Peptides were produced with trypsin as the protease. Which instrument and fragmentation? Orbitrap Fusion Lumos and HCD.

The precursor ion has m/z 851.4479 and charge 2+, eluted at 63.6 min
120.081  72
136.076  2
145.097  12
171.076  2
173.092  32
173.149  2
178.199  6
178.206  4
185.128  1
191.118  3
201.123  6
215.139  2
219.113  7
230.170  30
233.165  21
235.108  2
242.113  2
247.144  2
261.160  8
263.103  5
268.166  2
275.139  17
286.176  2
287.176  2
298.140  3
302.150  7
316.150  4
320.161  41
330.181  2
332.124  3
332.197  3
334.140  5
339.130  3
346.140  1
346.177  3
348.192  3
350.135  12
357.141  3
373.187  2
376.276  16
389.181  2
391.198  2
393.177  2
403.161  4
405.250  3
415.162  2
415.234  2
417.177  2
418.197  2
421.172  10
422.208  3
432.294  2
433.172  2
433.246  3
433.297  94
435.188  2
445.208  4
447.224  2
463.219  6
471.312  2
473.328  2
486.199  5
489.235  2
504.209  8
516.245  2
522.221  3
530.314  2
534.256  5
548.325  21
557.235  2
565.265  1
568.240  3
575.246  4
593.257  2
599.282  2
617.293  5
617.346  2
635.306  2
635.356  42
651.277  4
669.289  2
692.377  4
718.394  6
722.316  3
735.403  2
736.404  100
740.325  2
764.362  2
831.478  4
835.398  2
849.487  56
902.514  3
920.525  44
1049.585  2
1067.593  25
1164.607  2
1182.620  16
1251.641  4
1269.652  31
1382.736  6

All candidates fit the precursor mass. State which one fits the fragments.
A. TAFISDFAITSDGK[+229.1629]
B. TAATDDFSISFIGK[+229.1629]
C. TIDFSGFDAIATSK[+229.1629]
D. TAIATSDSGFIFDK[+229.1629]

It is A, TAFISDFAITSDGK[+229.1629].

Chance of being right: 99%
Fragment annotation: 120.081 is Imm-F | 145.097 is a2+ | 173.092 is b2+ | 185.128 is int AI | 191.118 is int AF-CO | 201.123 is int IS | 215.139 is int IT | 219.113 is int AF | 230.170 is whole tag | 233.165 is int FI-CO | 235.108 is int DF-CO | 261.160 is int FI | 263.103 is int DF | 268.166 is int AIT-H2O | 286.176 is int AIT | 298.140 is int ISD-H2O | 302.150 is b3-H2O+ | 316.150 is int ISD | 320.161 is b3+ | 330.181 is int FIS-H2O | 332.124 is int SDF-H2O | 332.197 is int AFI | 334.140 is int DFA | 348.192 is int FIS | 350.135 is int SDF | 376.276 is y1+ | 405.250 is a4+ | 415.234 is b4-H2O+ | 421.172 is int SDFA | 433.246 is b4+ | 433.297 is y2+ | 447.224 is int DFAI | 463.219 is int FISD | 530.314 is y3-H2O+ | 548.325 is y3+ | 617.293 is b6-H2O+ | 617.346 is y4-H2O+ | 635.306 is b6+ | 635.356 is y4+ | 718.394 is y5-H2O+ | 736.404 is y5+ | 764.362 is b7-H2O+ | 831.478 is y6-H2O+ | 835.398 is b8-H2O+ | 849.487 is y6+ | 902.514 is y7-H2O+ | 920.525 is y7+ | 1049.585 is y8-H2O+ | 1067.593 is y8+ | 1164.607 is y9-H2O+ | 1182.620 is y9+ | 1251.641 is y10-H2O+ | 1269.652 is y10+ | 1382.736 is y11+